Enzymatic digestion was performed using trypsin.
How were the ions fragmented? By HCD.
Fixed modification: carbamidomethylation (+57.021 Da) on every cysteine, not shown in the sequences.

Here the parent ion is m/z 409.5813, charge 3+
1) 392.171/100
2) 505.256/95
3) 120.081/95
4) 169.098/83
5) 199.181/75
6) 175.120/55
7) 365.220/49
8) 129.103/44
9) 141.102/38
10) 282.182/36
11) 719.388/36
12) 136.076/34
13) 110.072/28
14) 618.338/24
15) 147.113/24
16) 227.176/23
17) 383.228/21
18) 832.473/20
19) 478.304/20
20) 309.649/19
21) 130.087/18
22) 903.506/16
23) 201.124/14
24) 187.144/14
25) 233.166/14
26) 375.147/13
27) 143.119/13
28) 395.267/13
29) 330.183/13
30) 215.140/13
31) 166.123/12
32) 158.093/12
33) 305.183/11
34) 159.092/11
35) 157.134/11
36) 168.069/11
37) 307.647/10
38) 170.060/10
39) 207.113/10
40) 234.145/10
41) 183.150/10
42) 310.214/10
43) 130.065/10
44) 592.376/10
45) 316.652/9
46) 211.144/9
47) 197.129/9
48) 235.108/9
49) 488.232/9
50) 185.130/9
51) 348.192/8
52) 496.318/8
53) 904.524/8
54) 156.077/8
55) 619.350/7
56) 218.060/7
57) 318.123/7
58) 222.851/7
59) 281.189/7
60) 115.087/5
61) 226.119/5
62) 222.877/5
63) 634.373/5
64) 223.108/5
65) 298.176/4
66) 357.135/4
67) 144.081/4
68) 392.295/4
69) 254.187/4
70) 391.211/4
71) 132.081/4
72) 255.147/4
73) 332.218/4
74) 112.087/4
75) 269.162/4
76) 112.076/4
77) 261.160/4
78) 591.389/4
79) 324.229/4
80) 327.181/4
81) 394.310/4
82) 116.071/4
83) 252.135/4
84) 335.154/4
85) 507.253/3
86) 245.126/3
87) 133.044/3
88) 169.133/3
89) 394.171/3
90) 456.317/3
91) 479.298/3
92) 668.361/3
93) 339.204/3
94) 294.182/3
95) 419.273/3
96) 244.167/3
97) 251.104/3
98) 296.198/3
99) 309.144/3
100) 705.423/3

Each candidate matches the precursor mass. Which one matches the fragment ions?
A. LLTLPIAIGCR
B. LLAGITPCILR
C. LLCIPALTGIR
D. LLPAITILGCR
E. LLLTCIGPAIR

LLPAITILGCR, choice D.

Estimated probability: 99%
Peak annotations: 112.087 is imm R-NH3, 133.044 is imm C(cam), 158.093 is y1-NH3, 175.120 is y1, 199.181 is a2, 227.176 is b2, 282.182 is int LPA, 318.123 is y2-NH3, 324.229 is b3, 335.154 is y2, 375.147 is y3-NH3, 383.228 is int PAIT, 392.171 is y3, 395.267 is b4, 488.232 is y4-NH3, 505.256 is y4, 591.389 is b6-H2O, 618.338 is y5, 719.388 is y6, 832.473 is y7, 903.506 is y8